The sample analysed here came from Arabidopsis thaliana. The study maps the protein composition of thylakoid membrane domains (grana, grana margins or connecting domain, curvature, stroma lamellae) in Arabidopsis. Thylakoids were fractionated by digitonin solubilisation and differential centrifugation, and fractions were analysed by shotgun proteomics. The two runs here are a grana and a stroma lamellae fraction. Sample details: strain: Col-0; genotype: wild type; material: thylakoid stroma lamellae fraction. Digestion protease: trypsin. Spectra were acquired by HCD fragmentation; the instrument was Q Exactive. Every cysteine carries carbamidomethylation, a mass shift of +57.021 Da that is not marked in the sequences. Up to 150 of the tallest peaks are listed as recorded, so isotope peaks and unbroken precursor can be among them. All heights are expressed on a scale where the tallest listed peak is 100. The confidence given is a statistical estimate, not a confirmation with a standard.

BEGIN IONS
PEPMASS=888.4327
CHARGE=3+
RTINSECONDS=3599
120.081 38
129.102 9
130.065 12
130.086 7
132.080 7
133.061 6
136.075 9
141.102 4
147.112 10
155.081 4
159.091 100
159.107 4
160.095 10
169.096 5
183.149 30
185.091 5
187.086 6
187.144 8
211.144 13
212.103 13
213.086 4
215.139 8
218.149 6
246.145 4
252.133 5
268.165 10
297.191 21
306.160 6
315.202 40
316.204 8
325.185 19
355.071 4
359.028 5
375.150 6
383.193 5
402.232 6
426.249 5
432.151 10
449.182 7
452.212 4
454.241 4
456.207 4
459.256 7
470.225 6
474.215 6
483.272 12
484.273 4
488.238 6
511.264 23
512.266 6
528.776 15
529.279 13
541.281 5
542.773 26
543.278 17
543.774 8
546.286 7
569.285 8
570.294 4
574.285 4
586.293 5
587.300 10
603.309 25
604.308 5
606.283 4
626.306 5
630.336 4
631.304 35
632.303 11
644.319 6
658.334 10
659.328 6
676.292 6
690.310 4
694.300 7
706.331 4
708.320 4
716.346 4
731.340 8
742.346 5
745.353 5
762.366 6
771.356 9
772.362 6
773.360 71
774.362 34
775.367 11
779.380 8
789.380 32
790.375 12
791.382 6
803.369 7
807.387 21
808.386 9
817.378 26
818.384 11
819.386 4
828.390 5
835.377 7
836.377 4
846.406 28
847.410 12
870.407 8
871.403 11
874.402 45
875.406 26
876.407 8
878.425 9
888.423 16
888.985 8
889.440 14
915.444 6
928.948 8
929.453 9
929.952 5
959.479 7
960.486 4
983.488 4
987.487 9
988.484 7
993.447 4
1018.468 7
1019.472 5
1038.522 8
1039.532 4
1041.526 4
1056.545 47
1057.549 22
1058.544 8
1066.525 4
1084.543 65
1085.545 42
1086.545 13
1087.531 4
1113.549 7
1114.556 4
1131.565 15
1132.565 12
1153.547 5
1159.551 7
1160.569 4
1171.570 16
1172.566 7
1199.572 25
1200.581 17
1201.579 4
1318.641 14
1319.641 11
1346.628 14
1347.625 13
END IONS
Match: LTGTDVGYPGGLWFDPLGWGS(fo)GSPAK
Confidence: 85%
Could also be: -
Modified residues: formylation on S21; Chemical formula: C124H175N29O37; Precursor error: +2.2 ppm; Intensity explained: 61%; Bonds covered: 20 of 25; Measured neutral mass: 2662.276 Da
Annotated peaks: 120.081 (imm. F) | 129.102 (y1-H2O) | 130.086 (y1-NH3) | 136.075 (imm. Y) | 141.102 (int. PA-CO) | 147.112 (y1) | 155.081 (int. PG) | 159.091 (imm. W) | 160.095 (imm. W M+1) | 169.096 (int. PA) | 183.149 (int. PL-CO) | 185.091 (int. SP) | 187.144 (a2) | 211.144 (int. PL) | 212.103 (int. PGG) | 213.086 (int. DP) | 215.139 (b2) | 218.149 (y2) | 268.165 (int. PLG) | 297.191 (y3-H2O) | 315.202 (y3) | 316.204 (y3 M+1) | 325.185 (int. PGGL) | 375.150 (int. TGTD) | 383.193 (int. DPLG) | 402.232 (y4) | 449.182 (int. WFD) | 454.241 (int. PLGW) | 459.256 (y5) | 470.225 (b5-H2O) | 488.238 (b5) | 511.264 (int. PGGLW) | 512.266 (int. PGGLW M+1) | 542.773 (y11^2) | 543.278 (y11^2 M+1) | 543.774 (y11^2 M+2) | 569.285 (b6-H2O) | 574.285 (y6) | 587.300 (b6) | 626.306 (b7-H2O) | 631.304 (y7) | 632.303 (y7 M+1) | 644.319 (b7) | 658.334 (int. PGGLWF) | 789.380 (b8-H2O) | 807.387 (b8) | 808.386 (b8 M+1) | 817.378 (y8) | 818.384 (y8 M+1) | 819.386 (y8 M+2) | 874.402 (y9) | 875.406 (y9 M+1) | 876.407 (y9 M+2) | 888.423 (precursor^3) | 928.948 (y18^2) | 929.453 (y18^2 M+1) | 929.952 (y18^2 M+2) | 987.487 (y10) | 988.484 (y10 M+1) | 1018.468 (b11) | 1019.472 (b11 M+1) | 1066.525 (y11-H2O) | 1084.543 (y11) | 1085.545 (y11 M+1) | 1086.545 (y11 M+2) | 1113.549 (b12-H2O) | 1114.556 (b12-H2O M+1) | 1131.565 (b12) | 1132.565 (b12 M+1) | 1199.572 (y12) | 1200.581 (y12 M+1) | 1201.579 (y12 M+2) | 1346.628 (y13) | 1347.625 (y13 M+1)